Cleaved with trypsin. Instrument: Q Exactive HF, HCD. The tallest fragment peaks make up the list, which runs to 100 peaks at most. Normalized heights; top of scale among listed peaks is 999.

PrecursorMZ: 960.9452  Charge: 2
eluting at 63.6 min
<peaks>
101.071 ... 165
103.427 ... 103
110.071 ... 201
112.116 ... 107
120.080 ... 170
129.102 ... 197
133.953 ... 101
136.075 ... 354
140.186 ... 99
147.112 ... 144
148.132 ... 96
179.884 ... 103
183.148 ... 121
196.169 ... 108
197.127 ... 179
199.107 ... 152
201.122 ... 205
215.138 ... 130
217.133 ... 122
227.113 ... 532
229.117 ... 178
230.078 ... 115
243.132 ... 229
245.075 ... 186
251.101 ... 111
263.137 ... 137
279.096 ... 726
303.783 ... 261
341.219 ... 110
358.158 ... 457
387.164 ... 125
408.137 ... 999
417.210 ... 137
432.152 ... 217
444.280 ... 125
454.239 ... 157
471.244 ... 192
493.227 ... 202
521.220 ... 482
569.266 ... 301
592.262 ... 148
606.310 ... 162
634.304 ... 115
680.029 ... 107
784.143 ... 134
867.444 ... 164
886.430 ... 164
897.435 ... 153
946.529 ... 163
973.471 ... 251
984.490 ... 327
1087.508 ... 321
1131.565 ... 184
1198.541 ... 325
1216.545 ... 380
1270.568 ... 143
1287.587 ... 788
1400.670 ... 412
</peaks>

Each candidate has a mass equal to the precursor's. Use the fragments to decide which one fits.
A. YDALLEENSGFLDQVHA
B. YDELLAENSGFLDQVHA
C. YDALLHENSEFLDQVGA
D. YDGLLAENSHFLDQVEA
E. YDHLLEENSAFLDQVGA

Which one? B, YDELLAENSGFLDQVHA. Ion matches (b and y): 8 for A, 13 for B, 1 for C, 1 for D and 1 for E.

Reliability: 99%
Fragment annotation: 101.071 (imm Q) | 110.071 (imm H) | 120.080 (imm F) | 136.075 (imm Y) | 201.122 (int(LD-CO)) | 215.138 (int(EL-CO)) | 227.113 (y(2)) | 229.117 (int(LD)) | 243.132 (int(EL)) | 245.075 (int(DE)) | 251.101 (a(2)) | 279.096 (b(2)) | 358.158 (int(DEL)) | 408.137 (b(3)) | 454.239 (y(4)) | 471.244 (int(DELL)) | 493.227 (a(4)) | 521.220 (b(4)) | 569.266 (y(5)) | 606.310 (a(5)) | 634.304 (b(5)) | 886.430 (y(8)) | 973.471 (y(9)) | 1087.508 (y(10)) | 1198.541 (y(11)-H2O) | 1216.545 (y(11)) | 1270.568 (y(12)-NH3) | 1287.587 (y(12)) | 1400.670 (y(13))